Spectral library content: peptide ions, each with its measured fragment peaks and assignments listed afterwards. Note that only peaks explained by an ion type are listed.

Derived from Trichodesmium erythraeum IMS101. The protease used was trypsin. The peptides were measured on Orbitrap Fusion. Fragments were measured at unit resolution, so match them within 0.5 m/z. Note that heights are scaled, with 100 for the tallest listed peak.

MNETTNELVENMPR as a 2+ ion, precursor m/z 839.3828
245.94 = 52 <b2>
272.14 = 63 <y2>
386.11 = 32 <y3-NH3>
403.14 = 60 <y3>
517.17 = 48 <y4>
646.12 = 71 <y5>
745.24 = 100 <y6>
746.32 = 34 <y6 M+1>
858.32 = 67 <y7>
987.37 = 52 <y8>
1101.47 = 41 <y9>
1202.46 = 49 <y10>
1303.53 = 41 <y11>
Confidence: 0.99

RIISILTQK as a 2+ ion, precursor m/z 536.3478
129.12 = 36 <a1 or y1-H2O>
147.06 = 37 <y1>
257.14 = 21 <y2-H2O>
258.07 = 31 <y2-NH3>
275.06 = 16 <y2>
376.20 = 32 <y3>
383.14 = 21 <b3>
452.20 = 25 <b4-H2O>
470.24 = 19 <b4>
527.29 = 25 <precursor-H2O^2>
566.29 = 28 <b5-NH3>
583.32 = 100 <b5>
668.39 = 46 <a6>
696.37 = 99 <b6>
697.43 = 28 <b6 M+1>
769.45 = 31 <a7>
779.44 = 45 <b7-H2O>
797.44 = 58 <b7>
798.46 = 23 <b7 M+1>
925.44 = 35 <b8>
926.53 = 20 <b8 M+1>
Confidence: 0.99

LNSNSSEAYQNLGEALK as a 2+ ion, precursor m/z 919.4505
147.05 = 34 <y1>
211.04 = 35 <b2-NH3>
228.05 = 76 <b2>
331.14 = 43 <y3>
460.14 = 47 <y4>
517.23 = 100 <y5>
586.15 = 32 <b6-NH3>
630.22 = 58 <y6>
744.41 = 70 <y7>
745.30 = 25 <y7 M+1>
854.38 = 31 <y8-H2O>
872.38 = 48 <y8>
1035.43 = 92 <y9>
1036.41 = 61 <y9 M+1>
1106.46 = 79 <y10>
1107.46 = 40 <y10 M+1>
1235.47 = 36 <y11>
1236.49 = 27 <y11 M+1>
1322.56 = 47 <y12>
1323.61 = 28 <y12 M+1>
Confidence: 0.99

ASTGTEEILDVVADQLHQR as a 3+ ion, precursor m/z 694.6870
131.02 = 9 <a2>
159.10 = 13 <b2>
175.17 = 8 <y1>
242.11 = 13 <b3-H2O>
303.21 = 15 <y2>
399.13 = 9 <y6^2>
423.21 = 6 <y3-NH3>
434.17 = 9 <y7^2>
440.22 = 35 <y3>
441.15 = 10 <y3 M+1>
483.70 = 8 <y8^2>
500.15 = 8 <b10-H2O^2>
533.23 = 7 <y9^2>
553.23 = 18 <y4>
590.76 = 10 <y10^2>
647.26 = 13 <y11^2>
664.27 = 13 <y5-NH3>
681.32 = 50 <y5>
682.30 = 16 <y5 M+1>
703.79 = 8 <y12^2>
779.24 = 5 <y6-NH3>
796.33 = 50 <y6>
797.35 = 15 <y6 M+1>
850.38 = 7 <y7-NH3>
867.36 = 100 <y7>
868.33 = 39 <y7 M+1>
966.40 = 71 <y8>
967.41 = 33 <y8 M+1>
1065.47 = 27 <y9>
1066.44 = 17 <y9 M+1>
1180.49 = 52 <y10>
1181.50 = 31 <y10 M+1>
1293.56 = 33 <y11>
1294.55 = 23 <y11 M+1>
1406.69 = 6 <y12>
1407.61 = 5 <y12 M+1>
Confidence: 0.99